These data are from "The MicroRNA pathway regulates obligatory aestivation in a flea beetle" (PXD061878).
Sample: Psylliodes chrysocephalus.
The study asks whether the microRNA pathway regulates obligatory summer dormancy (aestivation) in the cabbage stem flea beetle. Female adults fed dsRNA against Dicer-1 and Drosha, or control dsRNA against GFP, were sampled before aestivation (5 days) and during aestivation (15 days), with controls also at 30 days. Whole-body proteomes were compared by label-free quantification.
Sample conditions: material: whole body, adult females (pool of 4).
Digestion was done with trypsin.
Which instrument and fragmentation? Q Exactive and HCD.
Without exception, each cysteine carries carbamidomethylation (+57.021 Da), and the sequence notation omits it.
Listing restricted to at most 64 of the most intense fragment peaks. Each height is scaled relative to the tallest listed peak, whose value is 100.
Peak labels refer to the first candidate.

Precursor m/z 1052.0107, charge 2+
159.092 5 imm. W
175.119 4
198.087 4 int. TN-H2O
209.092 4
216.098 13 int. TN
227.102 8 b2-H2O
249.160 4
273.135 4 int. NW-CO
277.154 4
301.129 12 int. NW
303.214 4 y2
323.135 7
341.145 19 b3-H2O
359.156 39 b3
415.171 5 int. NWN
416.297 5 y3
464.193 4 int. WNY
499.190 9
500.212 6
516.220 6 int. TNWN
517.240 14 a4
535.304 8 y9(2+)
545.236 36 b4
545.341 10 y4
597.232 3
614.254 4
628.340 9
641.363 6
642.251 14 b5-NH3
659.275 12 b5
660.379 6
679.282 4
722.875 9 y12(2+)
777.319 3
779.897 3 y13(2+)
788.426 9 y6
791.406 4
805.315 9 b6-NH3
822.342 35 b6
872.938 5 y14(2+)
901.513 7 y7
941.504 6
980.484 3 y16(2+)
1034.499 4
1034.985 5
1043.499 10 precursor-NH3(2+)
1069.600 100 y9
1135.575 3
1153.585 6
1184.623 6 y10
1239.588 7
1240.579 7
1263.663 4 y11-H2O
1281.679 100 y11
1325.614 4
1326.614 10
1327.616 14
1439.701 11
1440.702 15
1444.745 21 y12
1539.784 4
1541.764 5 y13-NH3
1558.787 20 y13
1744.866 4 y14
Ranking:
  [+42.0106]-TTNWNYPDPALQDELRK, probability 0.99
Modified residues: acetylation on the N-terminus
Molecular formula: C93H139N25O31
Theoretical neutral mass: 2102.0069 Da
Mass error: -0.0 ppm
Explained intensity: 77%
Bond coverage: 12 of 16
From protein: Fructose-bisphosphate aldolase (PSYICH_LOCUS3347, A0A9P0G9X2)
Organism: Psylliodes chrysocephalus
Stretches of unproven order: T2-N3, P9-A10, Q12-D13, R16-K17